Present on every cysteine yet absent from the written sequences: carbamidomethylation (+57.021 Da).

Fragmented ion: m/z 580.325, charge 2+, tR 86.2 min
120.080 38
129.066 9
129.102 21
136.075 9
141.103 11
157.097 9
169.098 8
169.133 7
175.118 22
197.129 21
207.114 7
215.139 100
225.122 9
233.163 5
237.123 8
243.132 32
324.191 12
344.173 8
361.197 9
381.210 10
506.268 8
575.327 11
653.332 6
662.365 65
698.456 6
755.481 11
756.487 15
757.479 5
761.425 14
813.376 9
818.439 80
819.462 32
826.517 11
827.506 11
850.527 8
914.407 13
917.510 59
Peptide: EIVGVSTIWR
Confidence: 0.99
Modifications: none; Molecular formula: C53H86N14O15; Calculated mass: 1158.6397 Da; Intensity explained: 64%; Backbone bonds with an ion: 7 of 9; From protein: Acyl-CoA thioesterase 9 (Acot9, F7ETS0); Protein positions: 45-54; Organism: Rattus norvegicus; Observed mass: 1158.635 Da
Assignments:
129.10 internal-VG-CO
157.10 internal-VG
175.12 y1
215.14 a2
225.12 b2-H2O
243.13 b2
324.19 b3-H2O
344.17 y2-NH3
361.20 y2
381.21 b4-H2O
575.33 y4
662.37 y5
761.43 y6
818.44 y7
917.51 y8

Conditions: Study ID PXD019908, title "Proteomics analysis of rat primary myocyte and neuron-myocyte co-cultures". The sample is from Rattus norvegicus. Proteins were digested with trypsin. The mass spectrometer was Q Exactive.